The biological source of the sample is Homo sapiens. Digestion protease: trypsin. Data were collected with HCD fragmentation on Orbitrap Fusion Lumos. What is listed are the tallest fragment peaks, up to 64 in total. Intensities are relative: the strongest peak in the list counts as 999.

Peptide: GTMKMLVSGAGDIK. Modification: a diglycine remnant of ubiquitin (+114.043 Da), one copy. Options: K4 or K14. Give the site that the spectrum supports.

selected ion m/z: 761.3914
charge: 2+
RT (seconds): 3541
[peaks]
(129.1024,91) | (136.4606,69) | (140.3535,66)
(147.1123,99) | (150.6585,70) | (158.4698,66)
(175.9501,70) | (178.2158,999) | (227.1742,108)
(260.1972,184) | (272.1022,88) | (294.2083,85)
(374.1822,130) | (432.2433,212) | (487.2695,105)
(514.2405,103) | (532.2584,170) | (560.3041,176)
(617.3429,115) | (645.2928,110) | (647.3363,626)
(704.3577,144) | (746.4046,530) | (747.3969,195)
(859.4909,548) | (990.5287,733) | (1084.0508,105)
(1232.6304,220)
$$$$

The evidence from y7 at 647.3363, y9 at 859.4909 and y10 at 990.5287 fits K4 and not K14. Answer: K4 (GTMK(+114.04)MLVSGAGDIK).

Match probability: 0.99
Peak labels: y1-H2O = 129.1024 | y1 = 147.1123 | y2 = 260.1972 | y4 = 432.2433 | internal K(+114.04)ML = 487.2695 | b4-H2O = 514.2405 | b4 = 532.2584 | y6 = 560.3041 | y7 = 647.3363 | y8 = 746.4046 | y9 = 859.4909 | y10 = 990.5287